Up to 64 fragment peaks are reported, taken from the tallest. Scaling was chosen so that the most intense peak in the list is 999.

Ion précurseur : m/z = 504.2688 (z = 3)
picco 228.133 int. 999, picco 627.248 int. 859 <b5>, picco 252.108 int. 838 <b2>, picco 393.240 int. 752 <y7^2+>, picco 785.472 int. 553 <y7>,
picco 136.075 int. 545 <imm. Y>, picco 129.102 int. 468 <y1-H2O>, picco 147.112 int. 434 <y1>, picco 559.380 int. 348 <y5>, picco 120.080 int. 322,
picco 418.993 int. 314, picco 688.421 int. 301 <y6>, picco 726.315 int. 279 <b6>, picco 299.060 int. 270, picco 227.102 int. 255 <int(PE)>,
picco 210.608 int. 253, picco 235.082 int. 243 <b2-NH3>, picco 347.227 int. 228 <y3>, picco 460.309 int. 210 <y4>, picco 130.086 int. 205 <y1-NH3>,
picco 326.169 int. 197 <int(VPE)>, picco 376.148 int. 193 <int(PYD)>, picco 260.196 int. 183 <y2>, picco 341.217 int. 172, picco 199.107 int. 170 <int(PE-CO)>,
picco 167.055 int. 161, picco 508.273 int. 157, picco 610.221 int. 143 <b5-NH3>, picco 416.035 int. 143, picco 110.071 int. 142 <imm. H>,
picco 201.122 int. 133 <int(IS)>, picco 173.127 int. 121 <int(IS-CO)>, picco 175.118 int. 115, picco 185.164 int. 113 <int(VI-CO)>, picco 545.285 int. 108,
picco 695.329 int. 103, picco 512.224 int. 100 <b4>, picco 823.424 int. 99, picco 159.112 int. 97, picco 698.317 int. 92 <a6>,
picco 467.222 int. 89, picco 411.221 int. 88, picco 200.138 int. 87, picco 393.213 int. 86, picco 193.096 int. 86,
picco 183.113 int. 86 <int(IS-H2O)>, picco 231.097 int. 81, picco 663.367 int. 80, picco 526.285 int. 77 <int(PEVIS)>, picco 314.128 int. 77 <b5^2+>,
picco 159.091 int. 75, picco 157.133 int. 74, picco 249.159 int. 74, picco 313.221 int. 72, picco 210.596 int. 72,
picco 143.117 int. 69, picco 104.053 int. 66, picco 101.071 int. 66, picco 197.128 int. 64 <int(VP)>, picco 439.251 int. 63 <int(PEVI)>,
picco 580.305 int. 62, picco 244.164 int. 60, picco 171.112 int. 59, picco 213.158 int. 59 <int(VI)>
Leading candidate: NHPYDVPEVISLK
Estimated probability: 99%
Alternatives: none in contention
Modifications: none
Molecular formula: C69H107N17O21
Matched intensity: 65%
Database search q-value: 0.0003
Neutral mass: 1509.785 Da
Residues the ladder does not order: N1-H2, P3-Y4

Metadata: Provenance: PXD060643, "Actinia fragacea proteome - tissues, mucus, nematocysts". Sample: Actinia fragacea. The proteins had been digested by trypsin. Acquisition was done on Q Exactive HF.